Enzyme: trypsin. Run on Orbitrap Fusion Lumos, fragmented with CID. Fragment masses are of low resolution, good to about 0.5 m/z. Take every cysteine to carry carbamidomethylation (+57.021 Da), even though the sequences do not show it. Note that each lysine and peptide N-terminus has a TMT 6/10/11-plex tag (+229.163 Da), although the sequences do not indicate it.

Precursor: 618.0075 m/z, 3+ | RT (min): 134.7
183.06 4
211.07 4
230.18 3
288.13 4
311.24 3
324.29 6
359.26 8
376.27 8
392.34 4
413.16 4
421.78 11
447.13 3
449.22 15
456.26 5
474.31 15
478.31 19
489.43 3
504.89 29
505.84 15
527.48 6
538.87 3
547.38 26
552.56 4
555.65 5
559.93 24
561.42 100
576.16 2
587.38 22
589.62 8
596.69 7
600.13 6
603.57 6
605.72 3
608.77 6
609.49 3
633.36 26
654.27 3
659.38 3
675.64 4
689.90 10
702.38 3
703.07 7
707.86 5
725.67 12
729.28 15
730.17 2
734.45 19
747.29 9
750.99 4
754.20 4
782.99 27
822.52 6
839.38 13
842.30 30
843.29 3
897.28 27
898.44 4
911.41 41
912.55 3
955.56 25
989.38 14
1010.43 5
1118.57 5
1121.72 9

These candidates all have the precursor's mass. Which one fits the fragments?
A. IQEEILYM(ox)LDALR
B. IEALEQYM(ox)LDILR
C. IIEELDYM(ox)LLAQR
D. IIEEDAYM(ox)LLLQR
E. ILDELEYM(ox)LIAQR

The answer is A.

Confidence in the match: 99%
Marked peaks:
| m/z | ion |
|---|---|
| 288.13 | y2 |
| 359.26 | y3 |
| 421.78 | b5++ |
| 449.22 | y7++ |
| 456.26 | y4-H2O |
| 474.31 | y4 |
| 478.31 | b6++ |
| 559.93 | b7++ |
| 587.38 | y5 |
| 633.36 | b8++ |
| 689.90 | b9++ |
| 729.28 | b4 |
| 730.17 | b4 iso1 |
| 734.45 | y6 |
| 747.29 | b10++ |
| 782.99 | b11++ |
| 839.38 | b12++ |
| 842.30 | b5 |
| 843.29 | b5 iso1 |
| 897.28 | y7 |
| 898.44 | y7 iso1 |
| 955.56 | b6 |
| 1010.43 | y8 |
| 1118.57 | b7 |